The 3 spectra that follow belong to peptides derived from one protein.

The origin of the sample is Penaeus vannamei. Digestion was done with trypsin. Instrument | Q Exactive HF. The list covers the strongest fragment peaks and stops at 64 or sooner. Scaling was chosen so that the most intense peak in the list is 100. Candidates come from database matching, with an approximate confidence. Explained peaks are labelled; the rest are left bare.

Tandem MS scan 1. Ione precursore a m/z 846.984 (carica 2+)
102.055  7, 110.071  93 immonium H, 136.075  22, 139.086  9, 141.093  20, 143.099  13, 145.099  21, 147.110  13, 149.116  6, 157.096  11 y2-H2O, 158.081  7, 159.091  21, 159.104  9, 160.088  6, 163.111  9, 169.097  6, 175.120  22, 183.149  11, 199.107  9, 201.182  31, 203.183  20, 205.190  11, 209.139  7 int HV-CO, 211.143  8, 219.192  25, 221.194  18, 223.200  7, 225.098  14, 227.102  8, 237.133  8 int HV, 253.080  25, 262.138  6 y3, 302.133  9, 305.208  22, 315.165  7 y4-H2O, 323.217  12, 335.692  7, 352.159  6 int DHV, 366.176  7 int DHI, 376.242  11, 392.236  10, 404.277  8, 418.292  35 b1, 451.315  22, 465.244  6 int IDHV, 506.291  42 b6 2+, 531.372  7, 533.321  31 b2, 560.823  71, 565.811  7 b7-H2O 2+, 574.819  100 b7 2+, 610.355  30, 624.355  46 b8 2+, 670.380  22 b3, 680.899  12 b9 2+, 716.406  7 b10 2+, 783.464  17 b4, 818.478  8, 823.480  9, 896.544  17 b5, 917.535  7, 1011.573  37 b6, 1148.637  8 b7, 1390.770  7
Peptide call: [+304.2054]-IDHIIDHVIASGV
Estimated confidence: 99%

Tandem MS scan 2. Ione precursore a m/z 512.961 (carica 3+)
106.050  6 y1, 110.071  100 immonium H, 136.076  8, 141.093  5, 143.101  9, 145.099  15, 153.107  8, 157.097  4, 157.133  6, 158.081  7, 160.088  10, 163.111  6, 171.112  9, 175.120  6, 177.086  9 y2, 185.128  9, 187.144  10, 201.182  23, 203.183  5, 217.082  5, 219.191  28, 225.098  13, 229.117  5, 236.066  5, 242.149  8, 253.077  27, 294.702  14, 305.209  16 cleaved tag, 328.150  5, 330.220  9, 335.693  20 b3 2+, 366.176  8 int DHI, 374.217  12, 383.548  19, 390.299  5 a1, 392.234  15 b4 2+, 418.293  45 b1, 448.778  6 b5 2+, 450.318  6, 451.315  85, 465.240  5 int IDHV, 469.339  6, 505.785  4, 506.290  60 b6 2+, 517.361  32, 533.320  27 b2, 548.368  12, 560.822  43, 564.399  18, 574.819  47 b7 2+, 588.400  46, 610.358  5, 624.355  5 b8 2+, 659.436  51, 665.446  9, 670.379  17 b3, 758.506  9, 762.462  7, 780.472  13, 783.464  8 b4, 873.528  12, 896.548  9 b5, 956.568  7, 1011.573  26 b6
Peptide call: [+304.2054]-IDHIIDHVIAS
Estimated confidence: 99%

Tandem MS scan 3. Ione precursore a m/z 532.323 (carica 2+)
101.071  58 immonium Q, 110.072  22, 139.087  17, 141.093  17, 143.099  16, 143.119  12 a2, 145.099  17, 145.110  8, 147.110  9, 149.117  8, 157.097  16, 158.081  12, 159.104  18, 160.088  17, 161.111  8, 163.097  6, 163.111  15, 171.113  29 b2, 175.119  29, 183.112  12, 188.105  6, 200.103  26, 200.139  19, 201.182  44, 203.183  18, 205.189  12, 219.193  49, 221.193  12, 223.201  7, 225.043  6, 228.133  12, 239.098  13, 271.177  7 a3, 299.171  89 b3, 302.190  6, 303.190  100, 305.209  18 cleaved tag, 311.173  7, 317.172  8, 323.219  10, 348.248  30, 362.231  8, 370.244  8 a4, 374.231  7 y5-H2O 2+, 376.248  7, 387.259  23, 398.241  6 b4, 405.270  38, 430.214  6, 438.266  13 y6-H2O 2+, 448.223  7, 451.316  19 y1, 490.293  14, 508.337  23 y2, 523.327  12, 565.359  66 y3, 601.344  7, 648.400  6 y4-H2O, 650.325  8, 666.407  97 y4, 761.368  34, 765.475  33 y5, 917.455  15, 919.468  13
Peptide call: VAQVTGGK[+304.2054]
Estimated confidence: 99%

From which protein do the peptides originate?
VWFA domain-containing protein (C7M84_023861, A0A423U2M5).

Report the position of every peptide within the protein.
IDHIIDHVIAS (374-384), IDHIIDHVIASGV (374-386), VAQVTGGK (404-411).

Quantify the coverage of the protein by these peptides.
21 of 889 residues (2%).